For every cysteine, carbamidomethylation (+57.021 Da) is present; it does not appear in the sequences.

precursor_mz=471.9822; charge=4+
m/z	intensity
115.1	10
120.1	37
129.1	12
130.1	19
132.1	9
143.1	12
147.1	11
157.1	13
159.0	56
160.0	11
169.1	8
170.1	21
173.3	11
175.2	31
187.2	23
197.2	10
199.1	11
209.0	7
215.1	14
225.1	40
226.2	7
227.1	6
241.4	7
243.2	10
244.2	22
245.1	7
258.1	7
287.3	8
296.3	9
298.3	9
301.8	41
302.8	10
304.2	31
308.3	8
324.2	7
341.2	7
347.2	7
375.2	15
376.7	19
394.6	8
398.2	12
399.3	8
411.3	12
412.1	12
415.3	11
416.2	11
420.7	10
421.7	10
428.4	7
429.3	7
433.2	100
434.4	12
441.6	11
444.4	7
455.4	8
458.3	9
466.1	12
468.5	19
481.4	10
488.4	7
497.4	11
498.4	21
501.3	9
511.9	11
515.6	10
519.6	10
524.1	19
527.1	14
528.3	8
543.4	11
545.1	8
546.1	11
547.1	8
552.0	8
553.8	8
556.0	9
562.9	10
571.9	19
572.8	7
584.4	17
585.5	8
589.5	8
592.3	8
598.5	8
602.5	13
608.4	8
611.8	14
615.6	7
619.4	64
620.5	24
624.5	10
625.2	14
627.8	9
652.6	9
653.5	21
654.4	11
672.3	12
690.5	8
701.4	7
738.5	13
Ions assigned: y1 +R at 175.2; y2 +E at 304.2; y3 +E at 433.2; y4 +W at 619.4; y5 +A at 690.5; b2 +SH at 225.1; b4 +AD at 411.3; b9(2+) at 498.4; b10(2+) +E at 562.9; b11(2+) +A at 598.5; y2-NH3 at 287.3; a2 at 197.2; immonium W at 159.0; y3 iso1 at 434.4; y4 iso1 at 620.5
Assignment: SHADLEKTIEAAWEER, near certain
Precursor error: -0.9 ppm; Matched intensity: 31%; Backbone bonds with an ion: 9 of 15; Protein match: 2,3,4,5-tetrahydropyridine-2,6-dicarboxylate N-succinyltransferase (dapD, A9W317); Residues: 2-17

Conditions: Species of origin: Methylorubrum extorquens PA1. Sample conditions: strain: PA1; material: bacterial cells. The protease here was trypsin. Acquisition: HCD on Orbitrap Fusion. The fragment scans are low resolution (about ±0.5 m/z).